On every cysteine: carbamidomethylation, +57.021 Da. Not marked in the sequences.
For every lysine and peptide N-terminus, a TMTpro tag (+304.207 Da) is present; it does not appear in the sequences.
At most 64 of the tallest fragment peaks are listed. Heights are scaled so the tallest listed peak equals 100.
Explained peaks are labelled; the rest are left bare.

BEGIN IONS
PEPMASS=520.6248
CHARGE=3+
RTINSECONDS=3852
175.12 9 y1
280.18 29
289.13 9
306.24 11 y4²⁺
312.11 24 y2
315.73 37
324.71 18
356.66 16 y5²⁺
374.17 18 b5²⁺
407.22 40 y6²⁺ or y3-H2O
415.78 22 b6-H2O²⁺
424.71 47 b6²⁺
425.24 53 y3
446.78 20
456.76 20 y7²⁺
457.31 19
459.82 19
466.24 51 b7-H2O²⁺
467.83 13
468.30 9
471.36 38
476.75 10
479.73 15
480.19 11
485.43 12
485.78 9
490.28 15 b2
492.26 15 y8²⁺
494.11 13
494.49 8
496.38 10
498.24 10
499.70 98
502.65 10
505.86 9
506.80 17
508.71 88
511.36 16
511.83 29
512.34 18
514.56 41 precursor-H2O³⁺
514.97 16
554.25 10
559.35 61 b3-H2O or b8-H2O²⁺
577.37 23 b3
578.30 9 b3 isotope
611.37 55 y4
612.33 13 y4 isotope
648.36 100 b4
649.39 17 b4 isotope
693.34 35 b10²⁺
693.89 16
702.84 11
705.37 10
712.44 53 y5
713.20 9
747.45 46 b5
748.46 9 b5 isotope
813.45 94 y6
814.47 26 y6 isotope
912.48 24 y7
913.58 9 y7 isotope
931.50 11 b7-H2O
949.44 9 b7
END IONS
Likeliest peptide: GQSAVTTWLHR (confident, 99%)
Mods: only the fixed ones | Molecular formula: C63[13C]7H111N19[15N]2O19 | Calculated monoisotopic mass: 1558.8541 Da | Precursor mass error: -1.0 ppm | Matched intensity: 60% | Order not fixed by the main ion series: G1-Q2

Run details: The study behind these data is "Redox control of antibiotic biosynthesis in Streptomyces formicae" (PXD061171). Sample: Streptomyces formicae. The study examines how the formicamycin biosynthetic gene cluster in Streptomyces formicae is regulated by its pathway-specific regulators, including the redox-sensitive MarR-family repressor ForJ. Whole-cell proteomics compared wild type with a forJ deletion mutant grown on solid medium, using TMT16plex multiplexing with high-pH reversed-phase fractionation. The sample: material: whole-cell biomass; medium: SFM agar; time: 5 days growth. Proteolysis: trypsin. Which instrument and fragmentation? Orbitrap Eclipse and CID. Fragment tolerance: 0.5 m/z.